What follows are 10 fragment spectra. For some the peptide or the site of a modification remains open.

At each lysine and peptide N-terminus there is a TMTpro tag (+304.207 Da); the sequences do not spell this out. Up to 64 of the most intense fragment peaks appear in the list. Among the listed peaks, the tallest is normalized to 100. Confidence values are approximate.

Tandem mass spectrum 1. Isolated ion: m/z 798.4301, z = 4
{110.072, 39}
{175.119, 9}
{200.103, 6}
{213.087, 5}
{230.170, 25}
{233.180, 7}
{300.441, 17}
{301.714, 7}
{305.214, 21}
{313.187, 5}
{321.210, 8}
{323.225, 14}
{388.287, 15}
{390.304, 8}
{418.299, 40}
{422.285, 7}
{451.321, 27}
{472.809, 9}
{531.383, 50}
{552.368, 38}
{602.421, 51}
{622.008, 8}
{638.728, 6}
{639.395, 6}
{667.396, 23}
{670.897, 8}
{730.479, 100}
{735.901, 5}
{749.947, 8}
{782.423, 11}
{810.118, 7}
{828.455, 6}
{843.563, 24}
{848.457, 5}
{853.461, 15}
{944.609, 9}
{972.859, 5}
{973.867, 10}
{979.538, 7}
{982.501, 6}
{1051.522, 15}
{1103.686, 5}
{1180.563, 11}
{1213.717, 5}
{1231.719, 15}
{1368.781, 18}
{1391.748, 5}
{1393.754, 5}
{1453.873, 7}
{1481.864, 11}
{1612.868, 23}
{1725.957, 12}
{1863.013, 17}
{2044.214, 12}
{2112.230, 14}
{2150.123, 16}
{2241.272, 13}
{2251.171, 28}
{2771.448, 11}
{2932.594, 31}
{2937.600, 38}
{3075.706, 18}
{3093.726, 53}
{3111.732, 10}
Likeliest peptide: ILAQITGTEHLKES(+79.97)EADNTK [0.80]; or ILAQITGTEHLKES(+79.97)EANDTK [0.10]
Peaks accounted for (best match): 451.321 -> y1 +K, 552.368 -> y2 +T, 418.299 -> b1 +I, 531.383 -> b2 +L, 602.421 -> b3 +A, 730.479 -> b4 +Q, 843.563 -> b5 +I, 944.609 -> b6 +T, 1231.719 -> b9 +GTE, 1368.781 -> b10 +H, 1481.864 -> b11 +L, 638.728 -> b12^3 +K, 1213.717 -> b9-H2O, 2112.230 -> b14-H3PO4, 2241.272 -> b15-H3PO4, 390.304 -> a1, 1453.873 -> a11, 200.103 -> internal AQ, 313.187 -> internal LAQ, 110.072 -> immonium H, 305.214 -> intact tag

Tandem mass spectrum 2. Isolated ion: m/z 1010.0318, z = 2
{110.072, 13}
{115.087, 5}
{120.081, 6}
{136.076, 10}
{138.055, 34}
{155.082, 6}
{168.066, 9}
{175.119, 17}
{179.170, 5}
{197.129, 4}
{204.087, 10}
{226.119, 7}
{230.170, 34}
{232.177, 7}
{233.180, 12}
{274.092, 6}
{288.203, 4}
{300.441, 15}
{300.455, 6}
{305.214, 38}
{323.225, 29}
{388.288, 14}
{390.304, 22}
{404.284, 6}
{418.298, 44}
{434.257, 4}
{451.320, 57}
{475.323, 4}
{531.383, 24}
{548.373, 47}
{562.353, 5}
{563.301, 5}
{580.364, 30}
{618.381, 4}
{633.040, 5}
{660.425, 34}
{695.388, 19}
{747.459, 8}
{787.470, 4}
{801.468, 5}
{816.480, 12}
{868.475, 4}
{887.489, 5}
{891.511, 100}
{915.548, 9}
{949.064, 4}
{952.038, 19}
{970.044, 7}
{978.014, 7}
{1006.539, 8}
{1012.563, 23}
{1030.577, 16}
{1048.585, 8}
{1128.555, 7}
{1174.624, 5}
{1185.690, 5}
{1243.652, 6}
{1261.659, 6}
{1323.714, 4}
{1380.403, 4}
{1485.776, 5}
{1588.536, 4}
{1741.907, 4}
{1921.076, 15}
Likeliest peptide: LLESS(+79.97)VDPVDEK [0.98]
Chemical formula: C73[13C]14H146N15[15N]4O32P | Intensity explained: 49%
Peaks accounted for: 451.320 -> y1 +K, 580.364 -> y2 +E, 695.388 -> y3 +D, 891.511 -> y5 +PV, 1006.539 -> y6 +D, 418.298 -> b1 +L, 531.383 -> b2 +L, 660.425 -> b3 +E, 747.459 -> b4 +S, 1128.555 -> b7 +S(+79.97)VD, 562.353 -> y2-H2O, 1174.624 -> y8-H3PO4, 1261.659 -> y9-H3PO4, 816.480 -> b5-H3PO4, 915.548 -> b6-H3PO4, 1030.577 -> b7-H3PO4, 390.304 -> a1, 197.129 -> internal PV, 305.214 -> intact tag

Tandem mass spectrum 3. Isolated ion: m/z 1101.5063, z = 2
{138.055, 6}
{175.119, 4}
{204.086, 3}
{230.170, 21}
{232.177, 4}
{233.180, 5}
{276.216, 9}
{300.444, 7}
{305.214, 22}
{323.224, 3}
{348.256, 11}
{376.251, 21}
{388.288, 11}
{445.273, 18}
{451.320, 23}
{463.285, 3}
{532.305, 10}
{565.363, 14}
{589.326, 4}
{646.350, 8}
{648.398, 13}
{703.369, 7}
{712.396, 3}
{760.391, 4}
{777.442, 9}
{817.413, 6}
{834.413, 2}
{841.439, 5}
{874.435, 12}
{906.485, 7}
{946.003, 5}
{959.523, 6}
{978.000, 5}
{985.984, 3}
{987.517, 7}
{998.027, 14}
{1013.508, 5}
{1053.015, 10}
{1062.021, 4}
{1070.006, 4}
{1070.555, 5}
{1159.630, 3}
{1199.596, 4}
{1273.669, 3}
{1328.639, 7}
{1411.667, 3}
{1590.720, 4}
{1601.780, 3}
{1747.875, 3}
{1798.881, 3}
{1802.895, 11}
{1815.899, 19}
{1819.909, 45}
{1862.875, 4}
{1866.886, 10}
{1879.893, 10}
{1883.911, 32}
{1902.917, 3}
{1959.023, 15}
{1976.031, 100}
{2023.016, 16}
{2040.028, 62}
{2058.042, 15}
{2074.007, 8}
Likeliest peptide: ASS(+79.97)GGGGGGLM(+15.99)EEM(+15.99)NK [0.80]; or AS(+79.97)SGGGGGGLM(+15.99)EEM(+15.99)NK [0.15]
Peaks accounted for (best match): 451.320 -> y1 +K, 565.363 -> y2 +N, 712.396 -> y3 +M(+15.99), 841.439 -> y4 +E, 376.251 -> b1 +A, 463.285 -> b2 +S, 648.398 -> y3-CH4SO, 777.442 -> y4-CH4SO, 906.485 -> y5-CH4SO, 445.273 -> b2-H2O, 532.305 -> b3-H3PO4, 589.326 -> b4-H3PO4, 646.350 -> b5-H3PO4, 703.369 -> b6-H3PO4, 760.391 -> b7-H3PO4, 817.413 -> b8-H3PO4, 874.435 -> b9-H3PO4, 987.517 -> b10-H3PO4, 348.256 -> a1, 305.214 -> intact tag

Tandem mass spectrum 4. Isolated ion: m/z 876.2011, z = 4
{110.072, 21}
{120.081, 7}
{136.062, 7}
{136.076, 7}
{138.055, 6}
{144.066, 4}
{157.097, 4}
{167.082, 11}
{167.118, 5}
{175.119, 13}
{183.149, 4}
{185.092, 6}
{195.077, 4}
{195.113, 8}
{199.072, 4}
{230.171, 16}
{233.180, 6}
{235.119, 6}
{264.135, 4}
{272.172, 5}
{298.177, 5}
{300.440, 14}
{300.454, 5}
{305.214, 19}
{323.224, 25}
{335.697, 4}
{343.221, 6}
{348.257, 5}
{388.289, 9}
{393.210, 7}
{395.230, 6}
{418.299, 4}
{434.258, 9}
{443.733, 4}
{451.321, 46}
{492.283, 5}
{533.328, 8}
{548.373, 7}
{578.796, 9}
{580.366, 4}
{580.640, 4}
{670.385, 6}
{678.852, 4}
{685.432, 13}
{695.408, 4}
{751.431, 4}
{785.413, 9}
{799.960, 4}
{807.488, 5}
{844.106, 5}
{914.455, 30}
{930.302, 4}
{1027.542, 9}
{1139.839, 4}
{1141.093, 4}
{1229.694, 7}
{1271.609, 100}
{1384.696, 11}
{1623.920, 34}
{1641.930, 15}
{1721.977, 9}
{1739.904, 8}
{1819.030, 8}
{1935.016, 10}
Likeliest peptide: EVHDELEDLPSPPPPLS(+79.97)PPPTTSPHK [0.50]; or EVHDELEDLPSPPPPLSPPPTTS(+79.97)PHK [0.25]; or none of these [0.25]
Peaks accounted for (best match): 451.321 -> y1 +K, 685.432 -> y3 +PH, 343.221 -> y3^2, 1739.904 -> y13, 580.640 -> y13^3, 434.258 -> b1 +E, 533.328 -> b2 +V, 670.385 -> b3 +H, 335.697 -> b3^2, 785.413 -> b4 +D, 393.210 -> b4^2, 914.455 -> b5 +E, 1027.542 -> b6 +L, 578.796 -> b7^2 +E, 1271.609 -> b8 +D, 1384.696 -> b9 +L, 1641.930 -> y13-H3PO4, 157.097 -> internal PS-CO, 167.082 -> internal PS-H2O, 167.118 -> internal PP-CO, 185.092 -> internal PS, 195.113 -> internal PP, 235.119 -> internal PH, 298.177 -> internal LPS, 395.230 -> internal LPSP, 110.072 -> immonium H, 305.214 -> intact tag

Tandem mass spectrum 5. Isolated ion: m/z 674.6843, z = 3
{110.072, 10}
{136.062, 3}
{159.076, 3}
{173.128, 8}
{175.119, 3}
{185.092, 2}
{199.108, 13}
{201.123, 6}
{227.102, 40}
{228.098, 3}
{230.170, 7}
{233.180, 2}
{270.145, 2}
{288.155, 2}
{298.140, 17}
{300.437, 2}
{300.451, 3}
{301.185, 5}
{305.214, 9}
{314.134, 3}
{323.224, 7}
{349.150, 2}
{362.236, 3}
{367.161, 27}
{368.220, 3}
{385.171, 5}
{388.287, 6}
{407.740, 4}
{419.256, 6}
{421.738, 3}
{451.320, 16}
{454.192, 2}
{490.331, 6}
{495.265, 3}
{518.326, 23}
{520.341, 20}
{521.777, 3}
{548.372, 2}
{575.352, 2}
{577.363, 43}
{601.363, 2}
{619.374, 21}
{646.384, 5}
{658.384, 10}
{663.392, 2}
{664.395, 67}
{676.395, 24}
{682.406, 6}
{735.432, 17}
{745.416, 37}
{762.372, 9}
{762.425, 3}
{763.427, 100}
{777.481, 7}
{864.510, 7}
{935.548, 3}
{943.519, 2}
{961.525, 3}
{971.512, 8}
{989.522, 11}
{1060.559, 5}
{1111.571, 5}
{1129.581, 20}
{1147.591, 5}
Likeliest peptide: GGVTGSPEASISGS(+79.97)K [0.99]
Chemical formula: C70[13C]14H143N18[15N]4O32P | Intensity explained: 82%
Peaks accounted for: 451.320 -> y1 +K, 762.372 -> y4 +SGS(+79.97), 362.236 -> b1 +G, 419.256 -> b2 +G, 518.326 -> b3 +V, 619.374 -> b4 +T, 676.395 -> b5 +G, 763.427 -> b6 +S, 989.522 -> b8 +PE, 1060.559 -> b9 +A, 1147.591 -> b10 +S, 520.341 -> y2-H3PO4, 577.363 -> y3-H3PO4, 664.395 -> y4-H3PO4, 777.481 -> y5-H3PO4, 864.510 -> y6-H3PO4, 935.548 -> y7-H3PO4, 601.363 -> b4-H2O, 658.384 -> b5-H2O, 745.416 -> b6-H2O, 971.512 -> b8-H2O, 1129.581 -> b10-H2O, 490.331 -> a3, 735.432 -> a6, 961.525 -> a8, 159.076 -> internal TG, 173.128 -> internal VT-CO, 185.092 -> internal SP, 199.108 -> internal PE-CO, 201.123 -> internal VT, 227.102 -> internal PE, 270.145 -> internal SIS-H2O, 288.155 -> internal SIS, 298.140 -> internal PEA, 314.134 -> internal SPE, 385.171 -> internal SPEA, 305.214 -> intact tag

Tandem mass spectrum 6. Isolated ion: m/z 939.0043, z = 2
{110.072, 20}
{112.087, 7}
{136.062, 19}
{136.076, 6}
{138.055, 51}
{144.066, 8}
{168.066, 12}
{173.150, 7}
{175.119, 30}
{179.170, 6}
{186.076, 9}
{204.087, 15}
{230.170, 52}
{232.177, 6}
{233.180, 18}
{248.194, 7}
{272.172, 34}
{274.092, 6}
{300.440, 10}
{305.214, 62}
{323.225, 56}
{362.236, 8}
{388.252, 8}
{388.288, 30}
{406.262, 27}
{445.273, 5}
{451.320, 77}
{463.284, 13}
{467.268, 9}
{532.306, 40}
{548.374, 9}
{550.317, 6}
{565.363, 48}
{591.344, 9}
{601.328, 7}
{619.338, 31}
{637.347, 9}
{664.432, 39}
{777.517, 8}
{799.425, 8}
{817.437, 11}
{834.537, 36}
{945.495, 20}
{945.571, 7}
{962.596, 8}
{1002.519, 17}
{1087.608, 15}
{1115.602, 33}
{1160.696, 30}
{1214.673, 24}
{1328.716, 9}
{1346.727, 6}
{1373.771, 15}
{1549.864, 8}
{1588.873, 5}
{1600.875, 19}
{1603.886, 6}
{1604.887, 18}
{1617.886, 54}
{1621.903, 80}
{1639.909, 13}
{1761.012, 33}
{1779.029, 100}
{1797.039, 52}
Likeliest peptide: TGSS(+79.97)PTQGIVNK [0.90]
Chemical formula: C65[13C]14H136N17[15N]4O28P | Intensity explained: 39%
Peaks accounted for: 451.320 -> y1 +K, 565.363 -> y2 +N, 664.432 -> y3 +V, 777.517 -> y4 +I, 834.537 -> y5 +G, 962.596 -> y6 +Q, 1160.696 -> y8 +PT, 406.262 -> b1 +T, 463.284 -> b2 +G, 550.317 -> b3 +S, 945.571 -> y6-NH3, 1373.771 -> y11-H3PO4, 445.273 -> b2-H2O, 532.306 -> b3-H2O, 619.338 -> b4-H3PO4, 817.437 -> b6-H3PO4, 945.495 -> b7-H3PO4, 1002.519 -> b8-H3PO4, 1115.602 -> b9-H3PO4, 1214.673 -> b10-H3PO4, 1328.716 -> b11-H3PO4, 305.214 -> intact tag

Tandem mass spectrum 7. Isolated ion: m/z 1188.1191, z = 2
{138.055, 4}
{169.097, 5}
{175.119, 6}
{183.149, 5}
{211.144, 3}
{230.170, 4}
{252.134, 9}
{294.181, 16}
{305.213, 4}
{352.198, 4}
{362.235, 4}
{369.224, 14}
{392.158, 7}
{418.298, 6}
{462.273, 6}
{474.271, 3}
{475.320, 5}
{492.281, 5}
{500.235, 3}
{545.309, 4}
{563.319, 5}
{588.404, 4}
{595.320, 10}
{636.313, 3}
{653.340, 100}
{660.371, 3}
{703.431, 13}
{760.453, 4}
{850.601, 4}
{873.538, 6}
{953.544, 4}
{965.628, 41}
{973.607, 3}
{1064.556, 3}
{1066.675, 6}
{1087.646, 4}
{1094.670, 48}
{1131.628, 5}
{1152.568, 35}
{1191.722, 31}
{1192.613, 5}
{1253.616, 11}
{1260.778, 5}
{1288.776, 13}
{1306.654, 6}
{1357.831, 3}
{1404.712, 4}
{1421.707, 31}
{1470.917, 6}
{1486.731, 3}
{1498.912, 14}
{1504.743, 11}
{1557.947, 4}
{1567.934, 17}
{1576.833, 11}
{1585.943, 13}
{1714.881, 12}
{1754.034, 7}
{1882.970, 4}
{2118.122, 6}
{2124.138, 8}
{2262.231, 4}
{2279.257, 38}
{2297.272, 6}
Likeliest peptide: GLLDGLVNGAAS(+79.97)SAGIPEPPR [0.55]; or GLLDGLVNGAASS(+79.97)AGIPEPPR [0.40]
Peaks accounted for (best match): 175.119 -> y1 +R, 369.224 -> y3 +PP, 595.320 -> y5 +PE, 362.235 -> b1 +G, 475.320 -> b2 +L, 588.404 -> b3 +L, 703.431 -> b4 +D, 760.453 -> b5 +G, 873.538 -> b6 +L, 352.198 -> y3-NH3, 1404.712 -> y15-H3PO4, 305.213 -> intact tag

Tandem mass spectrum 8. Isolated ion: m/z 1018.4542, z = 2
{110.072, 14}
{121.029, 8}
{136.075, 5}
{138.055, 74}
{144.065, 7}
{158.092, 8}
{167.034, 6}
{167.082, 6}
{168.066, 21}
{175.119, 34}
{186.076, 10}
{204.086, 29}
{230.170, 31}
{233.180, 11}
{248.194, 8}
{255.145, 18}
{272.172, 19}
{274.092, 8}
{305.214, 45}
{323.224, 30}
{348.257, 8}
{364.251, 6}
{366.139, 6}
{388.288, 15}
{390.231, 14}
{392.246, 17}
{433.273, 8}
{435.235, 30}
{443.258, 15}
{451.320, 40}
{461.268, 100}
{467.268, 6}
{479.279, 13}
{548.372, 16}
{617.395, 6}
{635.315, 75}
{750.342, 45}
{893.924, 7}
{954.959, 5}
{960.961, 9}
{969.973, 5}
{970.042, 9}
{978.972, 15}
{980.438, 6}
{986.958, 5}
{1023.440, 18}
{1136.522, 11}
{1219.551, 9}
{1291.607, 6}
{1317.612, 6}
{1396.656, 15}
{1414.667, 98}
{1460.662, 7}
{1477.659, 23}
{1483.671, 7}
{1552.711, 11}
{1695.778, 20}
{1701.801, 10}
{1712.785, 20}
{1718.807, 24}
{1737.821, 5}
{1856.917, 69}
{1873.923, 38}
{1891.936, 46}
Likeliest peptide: SS(+79.97)PPM(+15.99)LSADDAEYPR [0.99]
Chemical formula: C77[13C]7H132N19[15N]2O33PS | Intensity explained: 35%
Peaks accounted for: 175.119 -> y1 +R, 272.172 -> y2 +P, 435.235 -> y3 +Y, 635.315 -> y5 +AE, 750.342 -> y6 +D, 1023.440 -> y9 +SAD, 1136.522 -> y10 +L, 1477.659 -> y13 +PPM(+15.99), 392.246 -> b1 +S, 158.092 -> y1-NH3, 255.145 -> y2-NH3, 1219.551 -> y11-CH4SO, 461.268 -> b2-H3PO4, 364.251 -> a1, 136.075 -> immonium Y, 305.214 -> intact tag

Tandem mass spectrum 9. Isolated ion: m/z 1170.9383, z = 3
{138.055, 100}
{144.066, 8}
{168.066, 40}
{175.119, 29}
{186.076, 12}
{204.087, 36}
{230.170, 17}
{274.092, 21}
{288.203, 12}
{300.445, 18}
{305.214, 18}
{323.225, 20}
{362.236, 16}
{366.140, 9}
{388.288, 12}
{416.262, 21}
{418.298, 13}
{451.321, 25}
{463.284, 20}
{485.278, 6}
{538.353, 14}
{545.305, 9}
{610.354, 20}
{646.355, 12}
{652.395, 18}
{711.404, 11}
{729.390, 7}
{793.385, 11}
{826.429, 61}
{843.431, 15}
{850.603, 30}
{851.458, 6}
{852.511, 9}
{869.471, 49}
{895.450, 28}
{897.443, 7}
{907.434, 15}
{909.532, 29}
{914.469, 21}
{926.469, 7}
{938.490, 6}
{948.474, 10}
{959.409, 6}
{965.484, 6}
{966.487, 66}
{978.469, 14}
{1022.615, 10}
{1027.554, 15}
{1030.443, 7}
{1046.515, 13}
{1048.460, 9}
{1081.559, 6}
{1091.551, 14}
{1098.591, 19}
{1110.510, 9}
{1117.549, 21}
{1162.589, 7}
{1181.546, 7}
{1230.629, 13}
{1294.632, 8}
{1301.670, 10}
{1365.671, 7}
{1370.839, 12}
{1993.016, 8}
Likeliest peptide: LKPFFEGM(+15.99)S(+79.97)QSSSQTEIGSLNSK [0.20]; or LKPFFEGM(+15.99)SQS(+79.97)SSQTEIGSLNSK [0.20]; or LKPFFEGM(+15.99)SQSS(+79.97)SQTEIGSLNSK [0.20]; or LKPFFEGM(+15.99)SQSSS(+79.97)QTEIGSLNSK [0.15]; or none of these [0.25]
Peaks accounted for (best match): 451.321 -> y1 +K, 538.353 -> y2 +S, 652.395 -> y3 +N, 852.511 -> y5 +SL, 909.532 -> y6 +G, 1022.615 -> y7 +I, 418.298 -> b1 +L, 850.603 -> b2 +K, 1370.839 -> b6, 926.469 -> b10-H2O^2, 305.214 -> intact tag

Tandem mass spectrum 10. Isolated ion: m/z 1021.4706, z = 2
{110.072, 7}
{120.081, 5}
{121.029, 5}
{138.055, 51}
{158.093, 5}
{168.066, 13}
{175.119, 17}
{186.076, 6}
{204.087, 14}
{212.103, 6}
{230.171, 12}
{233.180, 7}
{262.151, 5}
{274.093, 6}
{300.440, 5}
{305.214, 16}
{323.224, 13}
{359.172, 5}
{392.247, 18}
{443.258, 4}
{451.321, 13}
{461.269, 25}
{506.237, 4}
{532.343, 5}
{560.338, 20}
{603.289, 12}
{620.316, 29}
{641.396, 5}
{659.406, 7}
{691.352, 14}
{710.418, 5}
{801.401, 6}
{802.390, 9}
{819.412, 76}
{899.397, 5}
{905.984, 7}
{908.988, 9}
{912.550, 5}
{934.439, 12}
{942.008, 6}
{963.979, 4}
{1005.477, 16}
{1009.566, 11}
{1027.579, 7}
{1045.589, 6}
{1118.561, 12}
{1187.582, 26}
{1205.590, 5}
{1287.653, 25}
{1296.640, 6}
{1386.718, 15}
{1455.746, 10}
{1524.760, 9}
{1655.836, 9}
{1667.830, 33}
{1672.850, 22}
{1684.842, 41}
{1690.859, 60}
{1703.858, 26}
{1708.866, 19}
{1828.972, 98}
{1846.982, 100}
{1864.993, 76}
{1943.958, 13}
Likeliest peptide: SS(+79.97)VVS(+79.97)LADQAPNFSR [0.98]
Chemical formula: C75[13C]7H135N21[15N]2O33P2 | Intensity explained: 30%
Peaks accounted for: 175.119 -> y1 +R, 262.151 -> y2 +S, 620.316 -> y5 +PNF, 691.352 -> y6 +A, 819.412 -> y7 +Q, 934.439 -> y8 +D, 1005.477 -> y9 +A, 1118.561 -> y10 +L, 392.247 -> b1 +S, 158.093 -> y1-NH3, 506.237 -> y4-NH3, 603.289 -> y5-NH3, 801.401 -> y7-H2O, 802.390 -> y7-NH3, 1187.582 -> y11-H3PO4, 461.269 -> b2-H3PO4, 560.338 -> b3-H3PO4, 659.406 -> b4-H3PO4, 359.172 -> internal PNF, 120.081 -> immonium F, 305.214 -> intact tag

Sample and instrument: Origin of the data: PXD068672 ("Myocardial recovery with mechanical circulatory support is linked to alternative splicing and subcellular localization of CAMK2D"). Sampled organism(s): Homo sapiens. SP3 digestion with Lys-C/trypsin, serial TiO2 then Fe-NTA phosphopeptide enrichment, TMTpro labelling, high-pH reversed-phase fractionation into 12 fractions, nanoLC C18 on Q Exactive HF-X, MS2 by HCD. Proteins were cut into peptides with trypsin. Acquired on Q Exactive HF-X. Charge deconvolution was applied to those fragments whose charge was readable.